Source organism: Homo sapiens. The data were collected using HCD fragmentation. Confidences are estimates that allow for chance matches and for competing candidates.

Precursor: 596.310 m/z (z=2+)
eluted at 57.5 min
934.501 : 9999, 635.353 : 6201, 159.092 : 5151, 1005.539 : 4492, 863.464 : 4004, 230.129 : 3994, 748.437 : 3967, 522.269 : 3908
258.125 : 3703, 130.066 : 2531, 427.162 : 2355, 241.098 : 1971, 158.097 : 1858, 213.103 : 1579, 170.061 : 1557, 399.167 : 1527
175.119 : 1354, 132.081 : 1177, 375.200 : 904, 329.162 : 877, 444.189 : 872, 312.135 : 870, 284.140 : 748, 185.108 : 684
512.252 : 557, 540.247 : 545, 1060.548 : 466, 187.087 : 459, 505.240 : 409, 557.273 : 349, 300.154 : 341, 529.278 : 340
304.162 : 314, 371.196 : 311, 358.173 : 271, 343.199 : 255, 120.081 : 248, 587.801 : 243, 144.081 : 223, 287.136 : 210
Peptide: WAADIIFAER [secure]
PTMs: none; Formula: C56H82N14O15; Calculated mass: 1190.6084 Da; Intensity explained: 73%; From protein: Histone-lysine N-methyltransferase SMYD1 (SMYD1, Q8NB12); Organism: Homo sapiens; Residues the ladder does not order: none
Annotated peaks: y8 at 934.501; y5 at 635.353; W immonium at 159.092; y9 at 1005.539; y7 at 863.464; a2 at 230.129; y6 at 748.437; y4 at 522.269; b2 at 258.125; y1 at 175.119; y3 at 375.200; b3 at 329.162; b4 at 444.189; y4-NH3 at 505.240; b5 at 557.273; internal-ADI at 300.154; a5 at 529.278; y2 at 304.162; internal-AADI at 371.196; y3-NH3 at 358.173; F immonium at 120.081; prec-NH3++ at 587.801; y2-NH3 at 287.136